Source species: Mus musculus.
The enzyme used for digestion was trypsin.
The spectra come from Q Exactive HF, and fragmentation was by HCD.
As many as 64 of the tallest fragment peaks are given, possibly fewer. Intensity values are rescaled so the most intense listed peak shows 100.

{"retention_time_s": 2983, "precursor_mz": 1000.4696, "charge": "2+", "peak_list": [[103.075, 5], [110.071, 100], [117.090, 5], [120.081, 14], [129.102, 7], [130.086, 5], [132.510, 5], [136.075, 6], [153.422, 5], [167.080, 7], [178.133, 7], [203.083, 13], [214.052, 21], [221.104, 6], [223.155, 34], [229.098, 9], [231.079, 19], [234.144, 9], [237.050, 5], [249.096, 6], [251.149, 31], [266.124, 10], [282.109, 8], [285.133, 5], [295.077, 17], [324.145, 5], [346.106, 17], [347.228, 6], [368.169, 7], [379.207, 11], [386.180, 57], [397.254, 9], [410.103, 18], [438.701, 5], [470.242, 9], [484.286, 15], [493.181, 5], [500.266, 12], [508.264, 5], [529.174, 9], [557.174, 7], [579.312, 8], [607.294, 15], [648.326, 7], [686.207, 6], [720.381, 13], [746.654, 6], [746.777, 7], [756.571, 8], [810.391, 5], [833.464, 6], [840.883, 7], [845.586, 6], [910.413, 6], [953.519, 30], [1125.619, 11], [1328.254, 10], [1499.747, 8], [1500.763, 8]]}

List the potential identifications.
1. M(+15.99)M(+15.99)DFETFLPMLQHISK (high)

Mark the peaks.
m/z 110.071: Imm-H
m/z 120.081: Imm-F
m/z 129.102: y1-H2O
m/z 130.086: y1-NH3
m/z 231.079: b2-CH4SO
m/z 234.144: y2
m/z 295.077: b2
m/z 346.106: b3-CH4SO
m/z 347.228: y3
m/z 379.207: internal LQH
m/z 410.103: b3
m/z 470.242: internal PMLQ
m/z 484.286: y4
m/z 529.174: a4
m/z 557.174: b4
m/z 686.207: b5
m/z 720.381: internal PMLQHI
m/z 953.519: y8

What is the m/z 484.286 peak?
The ion y4 accounts for m/z 484.286: the last 4 residues (HISK), charge 1+.

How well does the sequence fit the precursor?
The m/z should be 1000.4699 in theory, so the error is -0.3 ppm.

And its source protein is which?
Myosin light chain 3 (Myl3, P09542), residues 117 to 132.